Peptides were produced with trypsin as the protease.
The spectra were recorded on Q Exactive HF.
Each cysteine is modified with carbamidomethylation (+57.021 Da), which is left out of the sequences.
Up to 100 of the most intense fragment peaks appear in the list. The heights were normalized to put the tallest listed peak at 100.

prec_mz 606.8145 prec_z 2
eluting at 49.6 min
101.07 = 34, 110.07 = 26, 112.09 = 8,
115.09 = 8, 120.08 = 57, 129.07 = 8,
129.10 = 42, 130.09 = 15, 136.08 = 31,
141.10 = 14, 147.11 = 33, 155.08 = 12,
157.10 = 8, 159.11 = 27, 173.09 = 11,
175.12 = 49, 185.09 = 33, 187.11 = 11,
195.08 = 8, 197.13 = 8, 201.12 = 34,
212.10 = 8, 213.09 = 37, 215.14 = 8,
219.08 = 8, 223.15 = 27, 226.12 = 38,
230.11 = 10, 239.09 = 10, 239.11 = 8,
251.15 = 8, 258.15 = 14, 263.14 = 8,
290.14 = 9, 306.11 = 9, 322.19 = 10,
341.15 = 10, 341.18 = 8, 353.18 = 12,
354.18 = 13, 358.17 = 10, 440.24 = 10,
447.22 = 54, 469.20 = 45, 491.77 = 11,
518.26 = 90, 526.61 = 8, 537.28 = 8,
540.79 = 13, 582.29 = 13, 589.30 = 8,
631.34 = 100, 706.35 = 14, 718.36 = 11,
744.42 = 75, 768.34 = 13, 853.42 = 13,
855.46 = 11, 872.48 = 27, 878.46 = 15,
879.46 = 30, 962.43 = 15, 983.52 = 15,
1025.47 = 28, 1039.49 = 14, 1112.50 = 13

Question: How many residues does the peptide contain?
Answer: Number of residues: 11.

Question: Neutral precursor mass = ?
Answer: The m/z less the proton mass (1.00728), all multiplied by 2, is 1211.614 Da.

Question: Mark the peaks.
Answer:
- 147.11: y(1)
- 447.22: y(4)
- 518.26: y(5)
- 631.34: y(6)
- 744.42: y(7)
- 872.48: y(8)
- 213.09: b(2)
- 341.15: b(3)
- 469.20: b(4)
- 582.29: b(5)
- 129.10: y(1)-H2O
- 130.09: y(1)-NH3
- 258.15: y(2)-H2O
- 855.46: y(8)-NH3
- 983.52: y(9)-NH3
- 491.77: y(9)-H2O²⁺
- 540.79: y(10)-NH3²⁺
- 195.08: b(2)-H2O
- 185.09: a(2)
- 129.07: AG internal
- 226.12: PQ internal
- 354.18: PQQ internal
- 101.07: immonium Q

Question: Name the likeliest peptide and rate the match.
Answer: {"DPQQIIAGNEK": "99%"}

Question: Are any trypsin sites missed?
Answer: No site was missed.

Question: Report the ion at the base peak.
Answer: You are looking at y(6) at m/z 631.34, which corresponds to the last 6 residues (IAGNEK), charge 1+.

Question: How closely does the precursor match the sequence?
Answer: We calculate m/z 606.8146, so the error is -0.1 ppm.

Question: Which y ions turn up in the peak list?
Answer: y1, y4, y5, y6, y7 and y8.